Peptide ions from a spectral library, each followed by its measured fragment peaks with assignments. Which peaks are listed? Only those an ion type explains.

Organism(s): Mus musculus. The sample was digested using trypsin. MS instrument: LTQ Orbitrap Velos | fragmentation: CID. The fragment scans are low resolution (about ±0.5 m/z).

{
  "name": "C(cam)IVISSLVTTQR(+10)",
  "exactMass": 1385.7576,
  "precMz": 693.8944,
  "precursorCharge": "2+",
  "ms2": {"246.25": [33, "a2"], "274.12": [47, "b2"], "373.38": [58, "b3"], "414.31": [23, "y3"], "486.30": [27, "b4"], "515.39": [100, "y4"], "516.34": [25, "y4 isotope"], "555.33": [15, "b5-18"], "573.36": [18, "b5"], "614.41": [85, "y5"], "615.60": [17, "y5 isotope"], "727.56": [35, "y6"], "814.70": [68, "y7"], "815.74": [25, "y7 isotope"], "854.66": [18, "b8-18"], "872.74": [31, "b8"], "873.67": [17, "b8 isotope"], "901.60": [94, "y8"], "902.66": [46, "y8 isotope"], "1014.73": [89, "y9"], "1015.75": [21, "y9 isotope"], "1113.72": [56, "y10"], "1114.82": [27, "y10 isotope"]}
}
How sure: high